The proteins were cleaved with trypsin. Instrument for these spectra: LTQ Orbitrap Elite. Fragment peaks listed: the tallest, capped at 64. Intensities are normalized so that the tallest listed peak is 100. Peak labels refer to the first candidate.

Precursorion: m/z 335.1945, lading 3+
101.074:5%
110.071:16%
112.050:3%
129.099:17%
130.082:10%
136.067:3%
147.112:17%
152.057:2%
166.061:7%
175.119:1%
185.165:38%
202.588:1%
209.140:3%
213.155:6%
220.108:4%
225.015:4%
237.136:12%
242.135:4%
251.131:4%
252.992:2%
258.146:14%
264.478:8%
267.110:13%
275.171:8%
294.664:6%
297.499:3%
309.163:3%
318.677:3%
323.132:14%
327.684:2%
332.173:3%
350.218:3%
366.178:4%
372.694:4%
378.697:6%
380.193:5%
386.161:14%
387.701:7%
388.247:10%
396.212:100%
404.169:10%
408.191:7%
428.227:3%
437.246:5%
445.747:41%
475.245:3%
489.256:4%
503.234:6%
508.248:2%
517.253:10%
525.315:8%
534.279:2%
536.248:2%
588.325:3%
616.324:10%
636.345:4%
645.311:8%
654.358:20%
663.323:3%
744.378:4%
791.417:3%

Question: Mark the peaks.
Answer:
147.11 y1 +K
275.17 y2 +Q
525.32 y4 +HI
654.36 y5 +E
327.68 y5 2+
791.42 y6 +H
396.21 y6 2+
264.48 y6 3+
445.75 y7 2+ +V
297.50 y7 3+
350.22 b3 +LVH
616.32 b5 +EH
258.15 y2-NH3
636.35 y5-H2O
318.68 y5-H2O 2+
387.70 y6-NH3 2+
185.17 a2
588.33 a5
209.14 internal VH-CO
237.14 internal VH
267.11 internal HE
366.18 internal VHE
380.19 internal EHI
404.17 internal HEH
503.23 internal VHEH
517.25 internal HEHI
110.07 imm(H)

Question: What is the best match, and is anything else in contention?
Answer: LVHEHIQK
Match confidence: 99%
Other possibilities: none in contention